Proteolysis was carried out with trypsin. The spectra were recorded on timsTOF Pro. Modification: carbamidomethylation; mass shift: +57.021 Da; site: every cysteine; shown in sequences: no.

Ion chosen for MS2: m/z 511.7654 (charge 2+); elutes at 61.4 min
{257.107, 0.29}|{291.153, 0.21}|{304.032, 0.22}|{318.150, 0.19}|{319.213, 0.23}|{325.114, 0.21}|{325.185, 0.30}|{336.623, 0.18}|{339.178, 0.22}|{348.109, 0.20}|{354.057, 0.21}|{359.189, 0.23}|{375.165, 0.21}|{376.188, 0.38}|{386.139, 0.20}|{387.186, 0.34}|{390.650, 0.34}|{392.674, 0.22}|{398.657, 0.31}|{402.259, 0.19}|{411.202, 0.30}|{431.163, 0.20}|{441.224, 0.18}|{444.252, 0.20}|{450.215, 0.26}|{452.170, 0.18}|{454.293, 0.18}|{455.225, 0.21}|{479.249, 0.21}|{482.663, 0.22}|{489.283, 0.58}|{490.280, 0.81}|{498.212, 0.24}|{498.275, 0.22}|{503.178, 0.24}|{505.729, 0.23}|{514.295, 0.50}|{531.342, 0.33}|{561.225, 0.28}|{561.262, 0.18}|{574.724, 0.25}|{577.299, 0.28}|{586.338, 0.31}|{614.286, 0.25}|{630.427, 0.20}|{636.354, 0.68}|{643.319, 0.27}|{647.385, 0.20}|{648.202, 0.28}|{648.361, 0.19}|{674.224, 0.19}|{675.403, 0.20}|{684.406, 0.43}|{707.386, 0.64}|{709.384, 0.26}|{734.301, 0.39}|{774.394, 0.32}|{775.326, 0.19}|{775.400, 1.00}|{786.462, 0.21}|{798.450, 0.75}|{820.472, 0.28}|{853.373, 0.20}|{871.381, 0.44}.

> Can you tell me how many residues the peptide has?
9 amino acid residues.

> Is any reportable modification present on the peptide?
No, none to report.

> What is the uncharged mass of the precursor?
Mass (neutral) 1021.516 Da, computed as (m/z − 1.00728) × 2.

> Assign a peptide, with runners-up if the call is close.
SDLAFLNSR
ID confidence: high, 99%

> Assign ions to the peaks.
y3 = 376.19, b4 = 387.19, y4 = 489.28, y5 = 636.35, y6 = 707.39, y7 = 820.47